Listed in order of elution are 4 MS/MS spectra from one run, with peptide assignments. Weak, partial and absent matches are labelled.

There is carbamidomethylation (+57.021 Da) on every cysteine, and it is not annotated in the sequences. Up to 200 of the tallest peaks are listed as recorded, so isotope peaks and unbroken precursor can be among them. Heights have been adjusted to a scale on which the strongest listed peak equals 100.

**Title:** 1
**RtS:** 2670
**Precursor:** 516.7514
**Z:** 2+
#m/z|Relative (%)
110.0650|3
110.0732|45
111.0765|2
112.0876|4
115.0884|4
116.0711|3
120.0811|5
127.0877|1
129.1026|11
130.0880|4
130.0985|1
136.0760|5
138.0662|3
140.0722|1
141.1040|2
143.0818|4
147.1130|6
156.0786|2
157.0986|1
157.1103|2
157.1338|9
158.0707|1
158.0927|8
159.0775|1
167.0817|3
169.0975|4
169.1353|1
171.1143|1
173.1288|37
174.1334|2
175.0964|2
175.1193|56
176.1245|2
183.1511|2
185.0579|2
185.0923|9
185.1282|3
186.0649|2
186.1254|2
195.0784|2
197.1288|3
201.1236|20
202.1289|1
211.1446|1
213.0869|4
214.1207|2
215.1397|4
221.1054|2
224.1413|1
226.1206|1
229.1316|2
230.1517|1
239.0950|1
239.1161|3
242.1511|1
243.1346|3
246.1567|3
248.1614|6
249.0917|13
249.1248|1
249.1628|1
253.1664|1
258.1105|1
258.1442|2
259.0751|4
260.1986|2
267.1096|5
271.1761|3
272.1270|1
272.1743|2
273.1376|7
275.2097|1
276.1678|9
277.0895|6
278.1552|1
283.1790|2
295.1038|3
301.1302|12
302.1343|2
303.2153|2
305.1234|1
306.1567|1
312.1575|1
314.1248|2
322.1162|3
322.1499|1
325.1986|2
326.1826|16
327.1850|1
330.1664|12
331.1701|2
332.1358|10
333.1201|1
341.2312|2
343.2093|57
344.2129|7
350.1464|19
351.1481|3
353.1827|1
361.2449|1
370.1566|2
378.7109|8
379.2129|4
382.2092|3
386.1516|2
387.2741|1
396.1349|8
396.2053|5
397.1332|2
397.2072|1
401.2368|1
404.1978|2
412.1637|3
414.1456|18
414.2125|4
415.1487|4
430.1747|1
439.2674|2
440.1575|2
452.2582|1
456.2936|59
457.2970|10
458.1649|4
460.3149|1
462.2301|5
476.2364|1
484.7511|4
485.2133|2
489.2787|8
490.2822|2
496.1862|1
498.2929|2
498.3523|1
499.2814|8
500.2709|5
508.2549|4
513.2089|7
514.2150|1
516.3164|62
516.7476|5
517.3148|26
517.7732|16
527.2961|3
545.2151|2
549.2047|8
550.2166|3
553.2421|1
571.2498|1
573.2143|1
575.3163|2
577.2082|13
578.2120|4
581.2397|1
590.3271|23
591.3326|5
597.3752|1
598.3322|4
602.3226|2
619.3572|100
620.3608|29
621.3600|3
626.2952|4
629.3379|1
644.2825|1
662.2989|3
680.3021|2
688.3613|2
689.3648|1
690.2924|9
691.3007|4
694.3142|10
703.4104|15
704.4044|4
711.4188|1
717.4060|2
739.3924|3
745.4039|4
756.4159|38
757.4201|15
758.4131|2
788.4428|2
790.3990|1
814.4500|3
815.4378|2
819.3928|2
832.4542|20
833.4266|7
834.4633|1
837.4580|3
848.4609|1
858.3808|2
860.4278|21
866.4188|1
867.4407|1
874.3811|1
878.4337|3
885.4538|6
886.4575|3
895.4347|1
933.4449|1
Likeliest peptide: M(+15.99)EHYLPAR
Certainty: very strong, 99%
From protein: Tyrosine-protein phosphatase non-receptor type 13 (PTPN13, Q12923) | Protein's organism: Homo sapiens
Fragment matches: 110.0732 is immonium H | 111.0765 is immonium H isotope | 112.0876 is immonium R-NH3 | 136.0760 is immonium Y | 141.1040 is internal PA-CO | 157.1103 is y1-H2O | 158.0927 is y1-NH3 | 169.0975 is internal PA | 175.1193 is y1 | 176.1245 is y1 isotope | 183.1511 is internal LP-CO | 211.1446 is internal LP | 213.0869 is b2-CH4SO | 229.1316 is y2-NH3 | 239.1161 is internal EH-CO | 246.1567 is y2 | 249.0917 is a2 | 259.0751 is b2-H2O | 267.1096 is internal EH | 273.1376 is internal HY-CO | 301.1302 is internal HY | 302.1343 is internal HY isotope | 325.1986 is y3-H2O | 326.1826 is y3-NH3 | 327.1850 is y3-NH3 isotope | 343.2093 is y3 | 344.2129 is y3 isotope | 350.1464 is b3-CH4SO | 351.1481 is b3-CH4SO isotope | 378.7109 is y6++ | 379.2129 is y6++ isotope | 386.1516 is a3 | 396.1349 is b3-H2O | 412.1637 is internal EHY-H2O | 414.1456 is b3 | 414.2125 is internal HYL | 415.1487 is b3 isotope | 430.1747 is internal EHY | 439.2674 is y4-NH3 | 456.2936 is y4 | 457.2970 is y4 isotope | 484.7511 is precursor-CH4SO++ | 513.2089 is b4-CH4SO | 514.2150 is b4-CH4SO isotope | 516.7476 is precursor++ | 577.2082 is b4 | 578.2120 is b4 isotope | 619.3572 is y5 | 620.3608 is y5 isotope | 621.3600 is y5 2nd isotope | 626.2952 is b5-CH4SO | 662.2989 is a5 | 690.2924 is b5 | 691.3007 is b5 isotope | 739.3924 is y6-NH3 | 756.4159 is y6 | 757.4201 is y6 isotope | 858.3808 is b7 | 867.4407 is y7-H2O | 885.4538 is y7 | 886.4575 is y7 isotope

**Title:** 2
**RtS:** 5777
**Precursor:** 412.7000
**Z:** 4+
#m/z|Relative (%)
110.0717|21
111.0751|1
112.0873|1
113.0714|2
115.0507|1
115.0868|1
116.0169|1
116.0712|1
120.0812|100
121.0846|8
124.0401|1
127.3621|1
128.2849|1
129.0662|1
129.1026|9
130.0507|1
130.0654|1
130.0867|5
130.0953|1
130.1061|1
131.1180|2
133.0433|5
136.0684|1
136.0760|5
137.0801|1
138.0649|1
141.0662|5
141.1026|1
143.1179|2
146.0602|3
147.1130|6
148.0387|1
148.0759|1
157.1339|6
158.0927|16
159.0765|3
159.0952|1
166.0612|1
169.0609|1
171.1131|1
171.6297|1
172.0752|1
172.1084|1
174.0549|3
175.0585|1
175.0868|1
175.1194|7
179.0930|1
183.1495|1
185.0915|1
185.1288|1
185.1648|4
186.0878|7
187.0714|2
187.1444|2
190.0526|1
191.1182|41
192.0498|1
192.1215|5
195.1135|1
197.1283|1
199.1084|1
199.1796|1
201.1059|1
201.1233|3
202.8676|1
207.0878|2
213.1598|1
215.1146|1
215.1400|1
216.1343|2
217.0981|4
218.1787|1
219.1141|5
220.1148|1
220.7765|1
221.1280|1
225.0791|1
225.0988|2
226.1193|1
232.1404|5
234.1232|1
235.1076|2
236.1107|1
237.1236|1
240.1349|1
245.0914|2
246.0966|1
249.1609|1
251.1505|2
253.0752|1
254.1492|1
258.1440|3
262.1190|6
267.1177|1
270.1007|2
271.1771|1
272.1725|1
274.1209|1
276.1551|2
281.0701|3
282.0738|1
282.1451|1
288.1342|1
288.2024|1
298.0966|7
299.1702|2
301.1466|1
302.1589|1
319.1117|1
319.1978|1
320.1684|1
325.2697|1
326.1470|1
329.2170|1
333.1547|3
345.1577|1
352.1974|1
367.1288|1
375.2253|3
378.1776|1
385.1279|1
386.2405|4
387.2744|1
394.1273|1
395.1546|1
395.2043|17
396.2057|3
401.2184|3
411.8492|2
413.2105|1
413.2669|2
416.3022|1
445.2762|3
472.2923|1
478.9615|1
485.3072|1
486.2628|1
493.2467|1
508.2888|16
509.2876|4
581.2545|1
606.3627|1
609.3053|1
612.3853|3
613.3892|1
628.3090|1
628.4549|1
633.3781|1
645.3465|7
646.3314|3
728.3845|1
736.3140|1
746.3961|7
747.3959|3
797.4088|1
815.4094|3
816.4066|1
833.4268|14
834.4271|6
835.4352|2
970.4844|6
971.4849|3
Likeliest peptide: AFN(+0.98)ALCHSTHLYGR
Certainty: moderate, 75%
Lower-ranked matches: AFNALCHSTHLYGR at M+1 (very weak, 20%)
The 1 Da shift has two readings: isotope or deamidation.
From protein: Probable RNA-binding protein 19 (RBM19, Q9Y4C8) | Protein's organism: Homo sapiens
Fragment matches for the first candidate: 110.0717 is immonium H | 111.0751 is immonium H isotope | 112.0873 is immonium R-NH3 | 120.0812 is immonium F | 121.0846 is immonium F isotope | 133.0433 is immonium C(cam) | 136.0760 is immonium Y | 137.0801 is immonium Y isotope | 157.1339 is internal AL-CO | 158.0927 is y1-NH3 | 159.0765 is internal N(+0.98)A-CO | 159.0952 is y1-NH3 isotope | 175.1194 is y1 | 185.1288 is internal AL | 187.0714 is internal N(+0.98)A | 191.1182 is a2 | 192.1215 is a2 isotope | 207.0878 is internal HS-H2O | 215.1146 is y2-NH3 | 219.1141 is b2 | 220.1148 is b2 isotope | 225.0988 is internal HS | 232.1404 is y2 | 251.1505 is internal HL | 270.1007 is internal CH-CO | 274.1209 is internal LC | 298.0966 is internal CH | 326.1470 is internal HST | 345.1577 is internal ALC | 352.1974 is internal THL | 378.1776 is y3-NH3 | 385.1279 is internal CHS | 395.2043 is y3 | 396.2057 is y3 isotope | 508.2888 is y4 | 509.2876 is y4 isotope | 645.3465 is y5 | 728.3845 is y6-H2O | 746.3961 is y6 | 747.3959 is y6 isotope | 815.4094 is y7-H2O | 816.4066 is y7-H2O isotope | 833.4268 is y7 | 834.4271 is y7 isotope | 835.4352 is y7 2nd isotope | 970.4844 is y8 | 971.4849 is y8 isotope

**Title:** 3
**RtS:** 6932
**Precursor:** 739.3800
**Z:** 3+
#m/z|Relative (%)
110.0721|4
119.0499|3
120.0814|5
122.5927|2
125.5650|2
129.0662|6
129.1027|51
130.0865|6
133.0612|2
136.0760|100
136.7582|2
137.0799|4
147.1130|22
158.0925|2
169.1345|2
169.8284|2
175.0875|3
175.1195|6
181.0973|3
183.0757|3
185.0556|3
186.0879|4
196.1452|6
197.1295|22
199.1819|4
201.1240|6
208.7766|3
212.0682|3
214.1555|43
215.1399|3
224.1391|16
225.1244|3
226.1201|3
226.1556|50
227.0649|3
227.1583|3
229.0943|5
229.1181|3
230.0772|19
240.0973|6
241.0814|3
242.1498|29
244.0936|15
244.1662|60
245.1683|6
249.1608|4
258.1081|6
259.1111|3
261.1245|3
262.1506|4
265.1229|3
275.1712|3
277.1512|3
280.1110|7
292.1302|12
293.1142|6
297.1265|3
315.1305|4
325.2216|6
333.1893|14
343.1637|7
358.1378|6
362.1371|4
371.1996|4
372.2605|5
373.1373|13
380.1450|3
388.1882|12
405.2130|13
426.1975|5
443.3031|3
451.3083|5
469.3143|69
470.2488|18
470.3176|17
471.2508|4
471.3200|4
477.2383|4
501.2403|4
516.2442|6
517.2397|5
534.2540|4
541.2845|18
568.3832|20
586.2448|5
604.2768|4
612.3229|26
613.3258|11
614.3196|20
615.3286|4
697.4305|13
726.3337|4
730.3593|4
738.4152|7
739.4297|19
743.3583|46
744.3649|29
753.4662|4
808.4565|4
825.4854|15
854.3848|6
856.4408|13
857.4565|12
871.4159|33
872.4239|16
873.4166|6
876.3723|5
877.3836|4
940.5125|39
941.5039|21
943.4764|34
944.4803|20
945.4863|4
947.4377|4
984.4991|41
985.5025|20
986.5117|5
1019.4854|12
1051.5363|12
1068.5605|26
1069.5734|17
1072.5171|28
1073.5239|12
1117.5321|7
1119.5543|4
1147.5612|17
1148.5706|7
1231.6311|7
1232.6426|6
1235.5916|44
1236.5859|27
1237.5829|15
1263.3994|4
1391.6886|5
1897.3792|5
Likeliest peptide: KNEELEQLYQDQEVPKPK at M+1
Certainty: strong, 90%
From protein: Pyridoxine-5'-phosphate oxidase (PNPO, Q9NVS9) | Protein's organism: Homo sapiens
Fragment matches: 129.1027 is y1-H2O | 130.0865 is y1-NH3 | 136.0760 is immonium Y | 137.0799 is immonium Y isotope | 147.1130 is y1 | 169.1345 is internal VP-CO | 197.1295 is internal VP | 201.1240 is internal EV-CO | 214.1555 is internal QL-CO | 226.1201 is b2-NH3 | 226.1556 is y2-H2O | 227.1583 is y2-H2O isotope | 229.1181 is internal EV | 240.0973 is internal EQ-H2O | 242.1498 is internal QL | 244.0936 is internal NE | 244.1662 is y2 | 245.1683 is y2 isotope | 258.1081 is internal EQ | 292.1302 is internal YQ | 325.2216 is internal VPK | 372.2605 is y3 | 373.1373 is internal NEE | 405.2130 is internal QLY | 469.3143 is y4 | 470.3176 is y4 isotope | 471.3200 is y4 2nd isotope | 534.2540 is internal EQLY | 568.3832 is y5 | 614.3196 is b5 | 615.3286 is b5 isotope | 697.4305 is y6 | 726.3337 is b6-NH3 | 743.3583 is b6 | 744.3649 is b6 isotope | 808.4565 is y7-NH3 | 825.4854 is y7 | 854.3848 is b7-NH3 | 871.4159 is b7 | 872.4239 is b7 isotope | 940.5125 is y8 | 984.4991 is b8 | 985.5025 is b8 isotope | 986.5117 is b8 2nd isotope | 1051.5363 is y9-NH3 | 1068.5605 is y9 | 1069.5734 is y9 isotope | 1147.5612 is b9 | 1148.5706 is b9 isotope | 1231.6311 is y10 | 1232.6426 is y10 isotope

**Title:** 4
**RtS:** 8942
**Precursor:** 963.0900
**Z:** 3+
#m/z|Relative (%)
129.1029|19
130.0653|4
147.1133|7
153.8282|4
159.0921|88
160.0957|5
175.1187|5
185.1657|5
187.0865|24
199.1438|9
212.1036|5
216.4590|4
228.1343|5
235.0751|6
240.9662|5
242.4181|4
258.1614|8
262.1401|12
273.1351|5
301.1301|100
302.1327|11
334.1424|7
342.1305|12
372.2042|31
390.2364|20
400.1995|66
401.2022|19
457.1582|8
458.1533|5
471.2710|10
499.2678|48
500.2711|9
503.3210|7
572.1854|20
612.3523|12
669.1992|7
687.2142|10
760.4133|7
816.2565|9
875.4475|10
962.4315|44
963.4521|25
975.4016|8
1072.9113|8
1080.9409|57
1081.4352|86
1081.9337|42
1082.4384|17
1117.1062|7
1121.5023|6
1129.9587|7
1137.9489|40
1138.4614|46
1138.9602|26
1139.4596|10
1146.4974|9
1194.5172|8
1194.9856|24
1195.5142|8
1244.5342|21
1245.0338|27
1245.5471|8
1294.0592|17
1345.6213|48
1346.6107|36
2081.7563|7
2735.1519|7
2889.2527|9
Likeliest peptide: GGWVVINPDEDDDEPEEDDQEIKDK at M+1
Certainty: moderate, 65%
Lower-ranked matches: GGWVVIN(+0.98)PDEDDDEPEEDDQEIKDK (very weak, 25%)
The 1 Da shift has two readings: isotope or deamidation.
From protein: Nuclear exosome regulator NRDE2 (NRDE2, Q9H7Z3) | Protein's organism: Homo sapiens
Fragment matches for the first candidate: 129.1029 is y1-H2O | 147.1133 is y1 | 159.0921 is immonium W | 160.0957 is immonium W isotope | 199.1438 is internal VV | 212.1036 is internal NP | 228.1343 is internal IN | 262.1401 is y2 | 273.1351 is a3 | 301.1301 is b3 | 302.1327 is b3 isotope | 342.1305 is internal PDE | 372.2042 is y6-NH3++ | 390.2364 is y3 | 400.1995 is b4 | 401.2022 is b4 isotope | 457.1582 is internal PDED | 471.2710 is a5 | 499.2678 is b5 | 500.2711 is b5 isotope | 503.3210 is y4 | 572.1854 is internal PDEDD | 612.3523 is b6 | 687.2142 is internal PDEDDD | 875.4475 is y7 | 1080.9409 is y18++ | 1081.4352 is y18++ isotope | 1081.9337 is y18++ 2nd isotope | 1082.4384 is y18++ 3rd isotope | 1137.9489 is y19++ | 1345.6213 is y11

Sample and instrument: organism=Homo sapiens. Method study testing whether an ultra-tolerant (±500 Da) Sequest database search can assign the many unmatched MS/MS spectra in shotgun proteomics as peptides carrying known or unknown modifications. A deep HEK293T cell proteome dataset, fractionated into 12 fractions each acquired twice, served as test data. The peptides come from proteins digested with trypsin. The technique used to fragment the peptides was HCD.